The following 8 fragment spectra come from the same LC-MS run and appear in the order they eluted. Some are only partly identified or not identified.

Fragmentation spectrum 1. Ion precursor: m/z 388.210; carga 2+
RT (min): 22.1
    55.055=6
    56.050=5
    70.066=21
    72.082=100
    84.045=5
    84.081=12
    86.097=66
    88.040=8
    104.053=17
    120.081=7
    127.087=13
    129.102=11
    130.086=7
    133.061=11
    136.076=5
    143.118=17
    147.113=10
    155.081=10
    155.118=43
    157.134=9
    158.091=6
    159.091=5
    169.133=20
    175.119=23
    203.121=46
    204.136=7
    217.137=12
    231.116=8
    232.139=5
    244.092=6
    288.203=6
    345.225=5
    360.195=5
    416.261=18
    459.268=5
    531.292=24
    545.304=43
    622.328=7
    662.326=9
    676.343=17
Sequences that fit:
* VMEALGR (0.99)
Calculated monoisotopic mass: 774.4058 Da
Fragment assignments:
    55.055=6 n/a
    56.050=5 n/a
    70.066=21 n/a
    72.082=100 V immonium
    84.045=5 E-H2O immonium
    84.081=12 n/a
    86.097=66 L/I immonium
    88.040=8 n/a
    104.053=17 M immonium
    120.081=7 n/a
    127.087=13 n/a
    129.102=11 n/a
    130.086=7 n/a
    133.061=11 n/a
    136.076=5 n/a
    143.118=17 n/a
    147.113=10 n/a
    155.081=10 n/a
    155.118=43 n/a
    157.134=9 n/a
    158.091=6 y1-NH3
    159.091=5 n/a
    169.133=20 n/a
    175.119=23 y1
    203.121=46 a2
    204.136=7 n/a
    217.137=12 n/a
    231.116=8 b2
    232.139=5 y2
    244.092=6 n/a
    288.203=6 n/a
    345.225=5 y3
    360.195=5 n/a
    416.261=18 y4
    459.268=5 n/a
    531.292=24 n/a
    545.304=43 y5
    622.328=7 n/a
    662.326=9 n/a
    676.343=17 y6

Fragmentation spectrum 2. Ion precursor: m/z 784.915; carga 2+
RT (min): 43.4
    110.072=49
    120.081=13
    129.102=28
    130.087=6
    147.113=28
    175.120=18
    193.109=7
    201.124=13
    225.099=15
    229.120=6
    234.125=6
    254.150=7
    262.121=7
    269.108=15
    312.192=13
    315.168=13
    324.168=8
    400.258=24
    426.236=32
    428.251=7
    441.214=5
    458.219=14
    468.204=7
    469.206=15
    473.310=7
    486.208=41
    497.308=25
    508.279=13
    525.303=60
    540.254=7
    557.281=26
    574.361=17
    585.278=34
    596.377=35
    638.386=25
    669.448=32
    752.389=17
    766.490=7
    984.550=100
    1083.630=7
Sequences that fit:
* NFSHVPYQPVGPVK (0.90)
Calculated monoisotopic mass: 1567.8147 Da
Fragment assignments:
    110.072=49 H immonium
    120.081=13 F immonium
    129.102=28 y1-H2O
    130.087=6 y1-NH3
    147.113=28 y1
    175.120=18 n/a
    193.109=7 n/a
    201.124=13 n/a
    225.099=15 internal-SH
    229.120=6 n/a
    234.125=6 a2
    254.150=7 internal-PVG
    262.121=7 b2
    269.108=15 n/a
    312.192=13 n/a
    315.168=13 n/a
    324.168=8 internal-SHV
    400.258=24 y4
    426.236=32 n/a
    428.251=7 n/a
    441.214=5 n/a
    458.219=14 a4
    468.204=7 b4-H2O
    469.206=15 n/a
    473.310=7 n/a
    486.208=41 b4
    497.308=25 n/a
    508.279=13 n/a
    525.303=60 n/a
    540.254=7 n/a
    557.281=26 a5
    574.361=17 n/a
    585.278=34 b5
    596.377=35 y6
    638.386=25 n/a
    669.448=32 n/a
    752.389=17 n/a
    766.490=7 n/a
    984.550=100 y9
    1083.630=7 y10

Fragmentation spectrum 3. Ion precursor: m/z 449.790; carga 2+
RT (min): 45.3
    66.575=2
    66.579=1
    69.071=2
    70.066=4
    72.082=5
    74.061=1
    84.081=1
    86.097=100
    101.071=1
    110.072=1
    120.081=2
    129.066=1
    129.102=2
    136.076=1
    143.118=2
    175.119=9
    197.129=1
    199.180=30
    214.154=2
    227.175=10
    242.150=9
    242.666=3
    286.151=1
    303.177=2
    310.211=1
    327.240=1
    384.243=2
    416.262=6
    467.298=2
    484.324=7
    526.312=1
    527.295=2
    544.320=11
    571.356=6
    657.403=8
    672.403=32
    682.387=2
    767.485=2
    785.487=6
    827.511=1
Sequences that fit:
* ILTSPLVR (0.50)
* IITSPLVR (0.50)
Leucine and isoleucine cannot be told apart here.
Fragment assignments (best match):
    66.575=2 n/a
    66.579=1 n/a
    69.071=2 n/a
    70.066=4 P immonium
    72.082=5 V immonium
    74.061=1 T immonium
    84.081=1 n/a
    86.097=100 L/I immonium
    101.071=1 n/a
    110.072=1 n/a
    120.081=2 n/a
    129.066=1 n/a
    129.102=2 n/a
    136.076=1 n/a
    143.118=2 n/a
    175.119=9 y1
    197.129=1 n/a
    199.180=30 a2
    214.154=2 n/a
    227.175=10 b2
    242.150=9 n/a
    242.666=3 y4++
    286.151=1 n/a
    303.177=2 n/a
    310.211=1 b3-H2O
    327.240=1 n/a
    384.243=2 y7-H2O++
    416.262=6 n/a
    467.298=2 y4-NH3
    484.324=7 y4
    526.312=1 n/a
    527.295=2 n/a
    544.320=11 n/a
    571.356=6 y5
    657.403=8 n/a
    672.403=32 y6
    682.387=2 n/a
    767.485=2 n/a
    785.487=6 y7
    827.511=1 n/a
Probably co-isolated: AGLLQLQR, charge 2, m/z 449.78; its peaks: b2 129.066, b3 242.150, y2 303.177, y3 416.262, y4 544.320, y5 657.403, y7 827.511

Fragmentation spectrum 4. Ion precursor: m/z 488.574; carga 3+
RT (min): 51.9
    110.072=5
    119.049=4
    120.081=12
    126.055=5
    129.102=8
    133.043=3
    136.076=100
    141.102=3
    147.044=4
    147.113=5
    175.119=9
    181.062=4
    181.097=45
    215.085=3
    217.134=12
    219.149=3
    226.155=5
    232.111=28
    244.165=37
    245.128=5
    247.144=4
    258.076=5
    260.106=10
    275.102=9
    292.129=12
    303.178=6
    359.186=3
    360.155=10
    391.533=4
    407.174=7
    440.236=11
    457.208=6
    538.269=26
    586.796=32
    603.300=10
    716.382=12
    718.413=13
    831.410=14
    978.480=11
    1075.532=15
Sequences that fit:
* YQPPFDLYHQR (0.99)
Calculated monoisotopic mass: 1462.6993 Da
Fragment assignments:
    110.072=5 H immonium
    119.049=4 n/a
    120.081=12 F immonium
    126.055=5 n/a
    129.102=8 n/a
    133.043=3 n/a
    136.076=100 Y immonium
    141.102=3 n/a
    147.044=4 n/a
    147.113=5 n/a
    175.119=9 y1
    181.062=4 n/a
    181.097=45 n/a
    215.085=3 n/a
    217.134=12 internal-PF-CO
    219.149=3 n/a
    226.155=5 n/a
    232.111=28 n/a
    244.165=37 n/a
    245.128=5 internal-PF
    247.144=4 n/a
    258.076=5 n/a
    260.106=10 n/a
    275.102=9 b2-NH3
    292.129=12 b2
    303.178=6 y2
    359.186=3 n/a
    360.155=10 internal-PFD
    391.533=4 y9+++
    407.174=7 n/a
    440.236=11 y3
    457.208=6 internal-PPFD
    538.269=26 y8++
    586.796=32 y9++
    603.300=10 y4
    716.382=12 y5
    718.413=13 n/a
    831.410=14 y6
    978.480=11 y7
    1075.532=15 y8

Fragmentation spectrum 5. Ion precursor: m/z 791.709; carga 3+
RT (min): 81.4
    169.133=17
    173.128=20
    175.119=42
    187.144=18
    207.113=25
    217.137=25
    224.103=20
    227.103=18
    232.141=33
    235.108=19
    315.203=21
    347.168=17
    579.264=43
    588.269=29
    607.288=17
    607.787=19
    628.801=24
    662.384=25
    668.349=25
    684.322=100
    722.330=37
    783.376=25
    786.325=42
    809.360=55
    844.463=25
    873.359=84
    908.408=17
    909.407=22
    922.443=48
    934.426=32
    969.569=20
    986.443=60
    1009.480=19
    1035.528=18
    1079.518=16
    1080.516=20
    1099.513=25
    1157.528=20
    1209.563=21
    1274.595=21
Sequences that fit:
* YADQDKVNPGSVILSGEM(ox)MFR (0.65)
* YADQDKVNPGSVILSGEMM(ox)FR (0.25)
These differ only in where the modification sits.
Fragment assignments (best match):
    169.133=17 n/a
    173.128=20 n/a
    175.119=42 y1
    187.144=18 n/a
    207.113=25 a2
    217.137=25 n/a
    224.103=20 n/a
    227.103=18 n/a
    232.141=33 n/a
    235.108=19 b2
    315.203=21 n/a
    347.168=17 n/a
    579.264=43 b11-H2O++
    588.269=29 b11++
    607.288=17 n/a
    607.787=19 n/a
    628.801=24 b12-H2O++
    662.384=25 n/a
    668.349=25 n/a
    684.322=100 n/a
    722.330=37 y6-CH4SO
    783.376=25 n/a
    786.325=42 y6
    809.360=55 y7-CH4SO
    844.463=25 n/a
    873.359=84 y7
    908.408=17 n/a
    909.407=22 n/a
    922.443=48 y8-CH4SO
    934.426=32 b8
    969.569=20 n/a
    986.443=60 y8
    1009.480=19 n/a
    1035.528=18 y9-CH4SO
    1079.518=16 n/a
    1080.516=20 n/a
    1099.513=25 n/a
    1157.528=20 b11-H2O
    1209.563=21 n/a
    1274.595=21 b12

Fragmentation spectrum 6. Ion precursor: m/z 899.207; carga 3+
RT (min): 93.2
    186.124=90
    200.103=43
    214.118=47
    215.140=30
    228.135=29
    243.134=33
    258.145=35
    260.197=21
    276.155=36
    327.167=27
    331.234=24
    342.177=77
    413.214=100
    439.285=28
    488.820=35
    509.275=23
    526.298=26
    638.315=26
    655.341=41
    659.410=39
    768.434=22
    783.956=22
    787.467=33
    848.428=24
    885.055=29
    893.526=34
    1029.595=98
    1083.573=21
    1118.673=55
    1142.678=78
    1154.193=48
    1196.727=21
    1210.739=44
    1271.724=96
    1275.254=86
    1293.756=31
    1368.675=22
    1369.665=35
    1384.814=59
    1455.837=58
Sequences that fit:
* RLPGLQVLVLAGGQPIRPQLEALEK (0.90)
Calculated monoisotopic mass: 2694.5909 Da
Fragment assignments:
    186.124=90 n/a
    200.103=43 n/a
    214.118=47 n/a
    215.140=30 n/a
    228.135=29 n/a
    243.134=33 n/a
    258.145=35 y2-H2O
    260.197=21 n/a
    276.155=36 y2
    327.167=27 n/a
    331.234=24 n/a
    342.177=77 n/a
    413.214=100 n/a
    439.285=28 b8++
    488.820=35 b9++
    509.275=23 n/a
    526.298=26 n/a
    638.315=26 n/a
    655.341=41 n/a
    659.410=39 n/a
    768.434=22 y14++
    783.956=22 n/a
    787.467=33 n/a
    848.428=24 n/a
    885.055=29 b17++
    893.526=34 prec-NH3+++
    1029.595=98 n/a
    1083.573=21 n/a
    1118.673=55 b21++
    1142.678=78 n/a
    1154.193=48 b22++
    1196.727=21 n/a
    1210.739=44 b23++
    1271.724=96 n/a
    1275.254=86 b24++
    1293.756=31 y11
    1368.675=22 n/a
    1369.665=35 n/a
    1384.814=59 n/a
    1455.837=58 n/a

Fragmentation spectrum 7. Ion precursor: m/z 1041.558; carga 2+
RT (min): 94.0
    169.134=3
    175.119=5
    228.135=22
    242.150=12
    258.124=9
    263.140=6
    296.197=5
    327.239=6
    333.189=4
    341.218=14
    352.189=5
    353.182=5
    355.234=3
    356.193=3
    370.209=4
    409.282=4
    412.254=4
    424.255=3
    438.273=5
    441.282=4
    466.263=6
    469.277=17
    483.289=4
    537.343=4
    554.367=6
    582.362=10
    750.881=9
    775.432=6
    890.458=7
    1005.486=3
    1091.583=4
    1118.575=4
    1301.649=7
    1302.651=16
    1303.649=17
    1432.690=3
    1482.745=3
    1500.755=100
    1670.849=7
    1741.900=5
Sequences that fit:
* VQIAGIPVGEIDDISLEGTR (0.99)
Calculated monoisotopic mass: 2081.1004 Da
Fragment assignments:
    169.134=3 n/a
    175.119=5 y1
    228.135=22 b2
    242.150=12 internal-QI
    258.124=9 n/a
    263.140=6 n/a
    296.197=5 n/a
    327.239=6 n/a
    333.189=4 y3
    341.218=14 b3
    352.189=5 n/a
    353.182=5 n/a
    355.234=3 internal-IAGI
    356.193=3 n/a
    370.209=4 internal-QIAG
    409.282=4 n/a
    412.254=4 b4
    424.255=3 n/a
    438.273=5 n/a
    441.282=4 a5
    466.263=6 n/a
    469.277=17 b5
    483.289=4 n/a
    537.343=4 n/a
    554.367=6 a6
    582.362=10 b6
    750.881=9 y14++
    775.432=6 y7
    890.458=7 y8
    1005.486=3 y9
    1091.583=4 n/a
    1118.575=4 y10
    1301.649=7 n/a
    1302.651=16 n/a
    1303.649=17 n/a
    1432.690=3 n/a
    1482.745=3 y14-H2O
    1500.755=100 y14
    1670.849=7 y16
    1741.900=5 y17

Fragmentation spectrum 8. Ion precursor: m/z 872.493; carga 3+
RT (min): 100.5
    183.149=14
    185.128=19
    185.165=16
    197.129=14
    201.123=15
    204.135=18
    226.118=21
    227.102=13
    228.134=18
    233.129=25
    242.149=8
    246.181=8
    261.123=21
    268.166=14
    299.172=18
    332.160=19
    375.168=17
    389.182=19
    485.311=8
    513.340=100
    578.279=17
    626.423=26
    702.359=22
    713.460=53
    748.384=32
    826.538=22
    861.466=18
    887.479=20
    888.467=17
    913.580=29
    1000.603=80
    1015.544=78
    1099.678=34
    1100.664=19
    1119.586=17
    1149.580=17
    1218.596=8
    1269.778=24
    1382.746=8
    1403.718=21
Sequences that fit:
* KVTLSDGSVQPYAGLVSSISLPGLVK (0.90)
Calculated monoisotopic mass: 2614.4582 Da
Fragment assignments:
    183.149=14 n/a
    185.128=19 n/a
    185.165=16 n/a
    197.129=14 n/a
    201.123=15 internal-VT
    204.135=18 n/a
    226.118=21 internal-QP
    227.102=13 n/a
    228.134=18 internal-VQ
    233.129=25 internal-PY-CO
    242.149=8 internal-AGL
    246.181=8 y2
    261.123=21 internal-PY
    268.166=14 internal-LPG
    299.172=18 n/a
    332.160=19 internal-PYA
    375.168=17 n/a
    389.182=19 internal-QPY
    485.311=8 n/a
    513.340=100 y5
    578.279=17 n/a
    626.423=26 y6
    702.359=22 b14++
    713.460=53 y7
    748.384=32 n/a
    826.538=22 y8
    861.466=18 n/a
    887.479=20 b9
    888.467=17 n/a
    913.580=29 y9
    1000.603=80 y10
    1015.544=78 b10
    1099.678=34 y11
    1100.664=19 n/a
    1119.586=17 n/a
    1149.580=17 n/a
    1218.596=8 n/a
    1269.778=24 y13
    1382.746=8 n/a
    1403.718=21 b14

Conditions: Sample source (organism): Myxococcus xanthus DK 1622. Experimental condition: strain: DK1622 derivative. Proteins were digested with trypsin. The mass spectrometer was Q Exactive.